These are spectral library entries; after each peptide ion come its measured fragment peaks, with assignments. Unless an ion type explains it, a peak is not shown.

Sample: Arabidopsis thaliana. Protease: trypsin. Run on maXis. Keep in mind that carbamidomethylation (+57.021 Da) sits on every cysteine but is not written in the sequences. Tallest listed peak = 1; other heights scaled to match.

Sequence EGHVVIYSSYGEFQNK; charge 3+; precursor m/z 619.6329
x 261.156, RelativeIntensity 0.044, id y2 | x 324.130, RelativeIntensity 0.058, id b3 | x 334.141, RelativeIntensity 0.026, id int GEF | x 371.204, RelativeIntensity 0.036, id y3-H2O | x 372.188, RelativeIntensity 0.081, id y3-NH3 | x 389.216, RelativeIntensity 0.036, id y3
x 393.224, RelativeIntensity 0.034, id int GHVV | x 395.205, RelativeIntensity 0.041, id a4 | x 399.711, RelativeIntensity 0.026, id b7(2+) | x 405.188, RelativeIntensity 0.046, id b4-H2O | x 423.199, RelativeIntensity 0.157, id b4 | x 434.221, RelativeIntensity 0.022, id b8-H2O(2+)
x 443.208, RelativeIntensity 0.052, id y7(2+) | x 477.737, RelativeIntensity 0.035, id b9-H2O(2+) | x 486.726, RelativeIntensity 0.022, id y8(2+) | x 494.272, RelativeIntensity 0.042, id a5 | x 504.257, RelativeIntensity 0.078, id b5-H2O | x 519.260, RelativeIntensity 0.021, id y4-NH3
x 522.268, RelativeIntensity 0.380, id b5 | x 536.283, RelativeIntensity 0.238, id y4 | x 607.356, RelativeIntensity 0.047, id a6 | x 617.341, RelativeIntensity 0.083, id b6-H2O | x 635.351, RelativeIntensity 0.495, id b6 | x 665.324, RelativeIntensity 0.127, id y5
x 705.323, RelativeIntensity 0.072, id y6-NH3 | x 722.346, RelativeIntensity 1.000, id y6 | x 770.422, RelativeIntensity 0.034, id a7 | x 780.403, RelativeIntensity 0.031, id b7-H2O | x 798.414, RelativeIntensity 0.251, id b7 | x 867.434, RelativeIntensity 0.125, id b8-H2O
x 868.390, RelativeIntensity 0.034, id y7-NH3 | x 885.410, RelativeIntensity 0.351, id y7 | x 954.466, RelativeIntensity 0.186, id b9-H2O | x 972.445, RelativeIntensity 0.199, id y8 | x 1041.459, RelativeIntensity 0.026, id y9-H2O | x 1059.478, RelativeIntensity 0.135, id y9
Confidence: 99%

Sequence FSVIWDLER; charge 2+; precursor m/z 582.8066
x 302.112, RelativeIntensity 0.165, id int WD | x 316.164, RelativeIntensity 0.414, id b3-H2O | x 417.245, RelativeIntensity 0.612, id y3 | x 515.246, RelativeIntensity 0.075, id y4-NH3 | x 532.269, RelativeIntensity 0.280, id y4 | x 718.352, RelativeIntensity 1.000, id y5
x 831.432, RelativeIntensity 0.843, id y6 | x 930.503, RelativeIntensity 0.281, id y7 | x 1017.534, RelativeIntensity 0.296, id y8
Confidence: 99%